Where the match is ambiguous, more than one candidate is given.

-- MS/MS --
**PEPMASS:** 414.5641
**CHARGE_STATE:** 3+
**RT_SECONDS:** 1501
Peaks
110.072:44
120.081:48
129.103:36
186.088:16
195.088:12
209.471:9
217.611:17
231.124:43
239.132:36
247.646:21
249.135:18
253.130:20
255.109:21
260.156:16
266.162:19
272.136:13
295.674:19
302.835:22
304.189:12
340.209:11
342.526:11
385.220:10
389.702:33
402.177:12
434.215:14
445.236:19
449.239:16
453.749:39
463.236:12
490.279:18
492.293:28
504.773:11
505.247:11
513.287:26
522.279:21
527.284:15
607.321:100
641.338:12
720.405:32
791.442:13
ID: KHGQALDRFVA, high, 99%
Modified residues: none
Formula: C55H88N18O15
Matched intensity: 55%
Cleavages seen: 7 of 10
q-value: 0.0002
Protein match: WSC domain-containing protein (BOX15_Mlig001771g1, A0A267GHV5)
Residues: 37-47
Observed mass: 1240.670 Da
Order not fixed by the main ion series: K1-H2, G3-Q4, V10-A11
Fragment ions:
| m/z | ion |
|---|---|
| 492.293 | y4 |
| 607.321 | y5 |
| 720.405 | y6 |
| 791.442 | y7 |
| 266.162 | b2 |
| 522.279 | b5 |
| 453.749 | b8^2 |
| 527.284 | b9^2 |
| 249.135 | b2-NH3 |
| 434.215 | b4-NH3 |
| 217.611 | b4-NH3^2 |
| 253.130 | b5-NH3^2 |
| 445.236 | b8-NH3^2 |
| 186.088 | int GQ |
| 195.088 | int HG |
| 272.136 | int DR |
| 385.220 | int LDR |
| 110.072 | imm(H) |
| 120.081 | imm(F) |

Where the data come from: The sample analysed here came from Macrostomum lignano. Sample details: strain: DV1; material: tail tissue; extract: deglycosylated. The digest was prepared with Lys-N. Peptides were fragmented with HCD and the spectra were recorded on Q Exactive.